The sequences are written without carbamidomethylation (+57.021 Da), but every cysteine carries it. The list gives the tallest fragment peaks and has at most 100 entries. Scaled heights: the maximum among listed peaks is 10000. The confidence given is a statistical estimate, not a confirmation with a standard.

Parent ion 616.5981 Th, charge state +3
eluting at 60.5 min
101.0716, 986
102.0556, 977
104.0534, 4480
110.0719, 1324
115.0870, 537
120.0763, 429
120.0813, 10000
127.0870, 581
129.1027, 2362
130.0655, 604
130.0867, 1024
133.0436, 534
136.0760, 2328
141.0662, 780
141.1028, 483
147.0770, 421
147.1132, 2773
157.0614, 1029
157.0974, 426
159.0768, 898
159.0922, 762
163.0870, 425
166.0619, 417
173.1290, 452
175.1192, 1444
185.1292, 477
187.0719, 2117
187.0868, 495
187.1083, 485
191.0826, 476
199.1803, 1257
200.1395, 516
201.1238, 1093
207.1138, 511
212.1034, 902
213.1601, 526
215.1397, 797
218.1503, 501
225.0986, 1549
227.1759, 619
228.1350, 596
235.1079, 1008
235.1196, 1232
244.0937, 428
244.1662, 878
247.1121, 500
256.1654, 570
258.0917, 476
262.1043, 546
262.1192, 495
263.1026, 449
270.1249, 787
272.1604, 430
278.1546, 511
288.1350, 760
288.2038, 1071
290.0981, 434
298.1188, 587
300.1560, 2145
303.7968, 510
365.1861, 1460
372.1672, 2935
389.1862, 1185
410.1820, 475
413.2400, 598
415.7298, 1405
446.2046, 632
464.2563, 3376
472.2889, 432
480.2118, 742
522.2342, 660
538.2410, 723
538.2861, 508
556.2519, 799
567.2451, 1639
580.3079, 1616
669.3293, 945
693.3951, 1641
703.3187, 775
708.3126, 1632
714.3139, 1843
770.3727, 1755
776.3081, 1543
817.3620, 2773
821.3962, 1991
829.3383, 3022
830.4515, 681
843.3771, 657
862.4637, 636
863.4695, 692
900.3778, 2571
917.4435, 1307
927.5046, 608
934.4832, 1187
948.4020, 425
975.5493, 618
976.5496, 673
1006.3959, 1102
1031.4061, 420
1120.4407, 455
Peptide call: SHFPSFNMADFSDSMK 0.99
Modified residues: none
Chemical formula: C81H114N20O26S2
Theoretical neutral mass: 1846.7655 Da
Mass error: +3.8 ppm
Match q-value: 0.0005
Source protein: Endophilin-B1-like isoform X1 (LOC116304926, A0A6P8IU63)
Measured neutral mass: 1846.772 Da
Matched peaks:
mz,ion
104.05,Imm-M
110.07,Imm-H
120.08,Imm-F
129.10,y1-H2O
130.09,y1-NH3
147.11,y1
225.10,b2
278.15,y2
290.10,int. SDS
365.19,y3
372.17,b3
446.20,int. PSFN
480.21,y4
538.24,b5-H2O
556.25,b5
567.25,y5
703.32,b6
714.31,y6
817.36,b7
829.34,y7
900.38,y8
948.40,b8

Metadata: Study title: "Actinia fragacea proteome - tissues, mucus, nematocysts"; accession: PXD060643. The sample analysed here came from Actinia fragacea. Sample conditions: extract: SDT buffer protein extract, trypsin digest. For digestion, trypsin was used. Tandem mass spectra were obtained on Q Exactive HF by means of HCD fragmentation.